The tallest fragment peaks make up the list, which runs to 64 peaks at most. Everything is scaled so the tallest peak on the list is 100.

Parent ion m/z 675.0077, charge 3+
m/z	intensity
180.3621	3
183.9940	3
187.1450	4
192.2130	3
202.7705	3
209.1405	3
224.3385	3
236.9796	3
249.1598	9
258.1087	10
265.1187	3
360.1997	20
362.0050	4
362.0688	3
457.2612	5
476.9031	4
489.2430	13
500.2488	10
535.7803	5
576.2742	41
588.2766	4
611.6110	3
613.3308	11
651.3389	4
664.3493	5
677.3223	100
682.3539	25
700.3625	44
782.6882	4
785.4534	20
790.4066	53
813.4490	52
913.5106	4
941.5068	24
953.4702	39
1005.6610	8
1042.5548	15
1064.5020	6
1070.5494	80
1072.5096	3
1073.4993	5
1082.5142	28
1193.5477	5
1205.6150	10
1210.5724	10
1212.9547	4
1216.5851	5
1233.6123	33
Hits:
1. IRDDISIQEYLTSEANR	near certain, 99%
Formula: C85H139N25O32; Calculated mass: 2022.0018 Da; Error: -0.3 ppm; Cleavages seen: 11 of 16; From protein: Acetyl-CoA carboxylase (ACC1, Q00955)
Fragment annotation: internal QE = 258.1087, y3 = 360.1997, y4 = 489.2430, b4 = 500.2488, b9++ = 535.7803, y5 = 576.2742, b5 = 613.3308, y6 = 677.3223, b6-H2O = 682.3539, b6 = 700.3625, a7 = 785.4534, y7 = 790.4066, b7 = 813.4490, a8 = 913.5106, b8 = 941.5068, y8 = 953.4702, a9 = 1042.5548, y9-H2O = 1064.5020, b9 = 1070.5494, y9 = 1082.5142, y10-NH3 = 1193.5477, a10 = 1205.6150, y10 = 1210.5724, b10-NH3 = 1216.5851, b10 = 1233.6123

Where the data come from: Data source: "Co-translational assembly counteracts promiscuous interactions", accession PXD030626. Sampled organism(s): Saccharomyces cerevisiae. Conditions of this sample: material: affinity pull-down eluate. Proteolytic enzyme: trypsin. The instrument used was Orbitrap Fusion Lumos. The software merged each recognised isotope cluster into one peak at charge 1.